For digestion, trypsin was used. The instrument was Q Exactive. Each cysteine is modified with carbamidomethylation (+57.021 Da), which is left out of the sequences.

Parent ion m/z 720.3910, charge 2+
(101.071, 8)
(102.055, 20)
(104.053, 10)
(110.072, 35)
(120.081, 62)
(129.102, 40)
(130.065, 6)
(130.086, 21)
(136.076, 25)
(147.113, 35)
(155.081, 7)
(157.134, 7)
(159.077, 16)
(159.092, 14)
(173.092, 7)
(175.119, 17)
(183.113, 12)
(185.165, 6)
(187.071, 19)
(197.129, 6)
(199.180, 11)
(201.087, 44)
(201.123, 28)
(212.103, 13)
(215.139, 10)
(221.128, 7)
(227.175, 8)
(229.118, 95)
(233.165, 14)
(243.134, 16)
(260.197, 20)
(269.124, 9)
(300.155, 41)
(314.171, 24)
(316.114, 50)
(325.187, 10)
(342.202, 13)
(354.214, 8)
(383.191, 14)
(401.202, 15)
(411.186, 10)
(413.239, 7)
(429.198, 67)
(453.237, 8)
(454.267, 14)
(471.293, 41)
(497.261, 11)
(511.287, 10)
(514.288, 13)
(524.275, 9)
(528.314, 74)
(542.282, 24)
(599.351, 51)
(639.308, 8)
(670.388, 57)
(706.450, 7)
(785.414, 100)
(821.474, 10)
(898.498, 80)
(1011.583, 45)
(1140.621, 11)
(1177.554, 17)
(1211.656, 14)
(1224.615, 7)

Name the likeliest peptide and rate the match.
* IDAELLDAAGPNLK | very strong

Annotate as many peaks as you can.
y1 147.113
y2 260.197
y4 471.293
y5 528.314
y6 599.351
y7 670.388
y8 785.414
y9 898.498
y10 1011.583
y11 1140.621
y12 1211.656
b2 229.118
b3 300.155
b4 429.198
b5 542.282
y1-H2O 129.102
y1-NH3 130.086
y4-NH3 454.267
y5-NH3 511.287
b4-H2O 411.186
b5-H2O 524.275
a2 201.123
a4 401.202
a5 514.288
int(GP) 155.081
int(DA-CO) 159.077
int(AE-CO) 173.092
int(DA) 187.071
int(LL-CO) 199.180
int(AE) 201.087
int(PN) 212.103
int(EL-CO) 215.139
int(LL) 227.175
int(EL) 243.134
int(GPN) 269.124
int(AEL) 314.171
int(DAE) 316.114
int(PNL) 325.187
int(LLD) 342.202
int(LLDA) 413.239
imm. E 102.055

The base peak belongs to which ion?
The peak at m/z 785.414 is assigned to y8, which represents the last 8 residues (DAAGPNLK), charge 1+.